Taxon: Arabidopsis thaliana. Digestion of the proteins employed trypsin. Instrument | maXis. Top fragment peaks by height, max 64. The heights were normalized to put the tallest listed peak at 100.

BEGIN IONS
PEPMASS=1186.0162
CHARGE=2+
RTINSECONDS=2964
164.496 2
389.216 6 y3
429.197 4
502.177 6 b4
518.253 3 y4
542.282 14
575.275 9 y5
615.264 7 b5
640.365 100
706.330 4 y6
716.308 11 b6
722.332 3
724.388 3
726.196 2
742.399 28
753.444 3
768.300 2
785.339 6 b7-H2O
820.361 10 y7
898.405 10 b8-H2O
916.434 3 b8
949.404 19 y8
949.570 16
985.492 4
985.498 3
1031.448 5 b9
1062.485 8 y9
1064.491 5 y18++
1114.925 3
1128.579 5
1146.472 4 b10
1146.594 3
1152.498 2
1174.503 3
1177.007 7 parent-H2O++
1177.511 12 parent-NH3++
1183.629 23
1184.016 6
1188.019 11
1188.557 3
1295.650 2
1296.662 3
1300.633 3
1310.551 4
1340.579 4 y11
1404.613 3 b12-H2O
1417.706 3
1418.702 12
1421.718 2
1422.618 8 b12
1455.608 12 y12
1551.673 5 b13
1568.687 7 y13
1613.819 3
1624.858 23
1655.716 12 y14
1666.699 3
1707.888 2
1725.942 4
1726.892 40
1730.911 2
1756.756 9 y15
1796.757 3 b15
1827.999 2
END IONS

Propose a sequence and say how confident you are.
1) NEEELTSLDDYIENMGENQK (99%)

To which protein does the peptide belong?
Heat shock protein 90-5, chloroplastic (HSP90-5, Q9SIF2), residues 513 to 532 (other genes whose proteins hold it: 2).

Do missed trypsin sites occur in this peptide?
None.

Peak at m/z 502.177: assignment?
Peak at m/z 502.177, assigned b4: the first 4 residues (NEEE), charge 1+.

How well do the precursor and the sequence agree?
The computed m/z is 1186.0157; the error is therefore +0.4 ppm.